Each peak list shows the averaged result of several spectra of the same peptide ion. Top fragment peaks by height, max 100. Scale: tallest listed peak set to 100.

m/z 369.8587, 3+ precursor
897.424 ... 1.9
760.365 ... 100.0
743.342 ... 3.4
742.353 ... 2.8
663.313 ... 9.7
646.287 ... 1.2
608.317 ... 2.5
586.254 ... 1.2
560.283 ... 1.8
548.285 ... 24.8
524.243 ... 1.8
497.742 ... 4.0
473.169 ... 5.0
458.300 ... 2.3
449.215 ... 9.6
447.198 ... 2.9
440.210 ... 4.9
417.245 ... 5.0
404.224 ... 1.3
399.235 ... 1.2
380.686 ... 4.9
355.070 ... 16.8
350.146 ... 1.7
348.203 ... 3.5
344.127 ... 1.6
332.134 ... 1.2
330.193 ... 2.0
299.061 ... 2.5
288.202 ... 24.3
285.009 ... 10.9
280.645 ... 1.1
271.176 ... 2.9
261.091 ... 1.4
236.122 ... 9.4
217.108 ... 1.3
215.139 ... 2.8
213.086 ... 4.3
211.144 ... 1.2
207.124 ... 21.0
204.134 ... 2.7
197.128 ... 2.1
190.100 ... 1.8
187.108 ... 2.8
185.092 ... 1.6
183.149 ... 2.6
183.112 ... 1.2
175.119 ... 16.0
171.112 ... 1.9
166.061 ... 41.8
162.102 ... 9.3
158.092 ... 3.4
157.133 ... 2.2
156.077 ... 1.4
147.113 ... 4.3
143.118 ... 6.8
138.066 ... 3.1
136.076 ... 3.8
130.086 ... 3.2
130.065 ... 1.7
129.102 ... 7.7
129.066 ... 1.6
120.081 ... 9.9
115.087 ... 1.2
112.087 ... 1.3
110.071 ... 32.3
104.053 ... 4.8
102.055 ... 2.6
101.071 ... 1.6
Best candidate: LPHPDMEIR
How sure: 99%
Molecular formula: C48H78N14O14S | Explained intensity: 61% | Protein match: Protein SopA (sopA, P62556) | Position in protein: 65-73 | Order taken from the database: none
Fragment assignments:
175.12 → y1
288.20 → y2
417.25 → y3
548.29 → y4
663.31 → y5
760.37 → y6
380.69 → y6^2
897.42 → y7
449.22 → y7^2
497.74 → y8^2
211.14 → b2
348.20 → b3
560.28 → b5
280.65 → b5^2
158.09 → y1-NH3
271.18 → y2-NH3
399.24 → y3-H2O
646.29 → y5-NH3
742.35 → y6-H2O
743.34 → y6-NH3
440.21 → y7-H2O^2
330.19 → b3-H2O
183.15 → a2
185.09 → internal PD-CO
213.09 → internal PD
261.09 → internal ME
344.13 → internal PDM
350.15 → internal HPD
447.20 → internal PHPD
473.17 → internal PDME
586.25 → internal PDMEI
102.06 → imm. E
104.05 → imm. M
110.07 → imm. H
112.09 → imm. R-NH3

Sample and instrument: Species sampled: Escherichia coli. MS/MS fragmentation: HCD.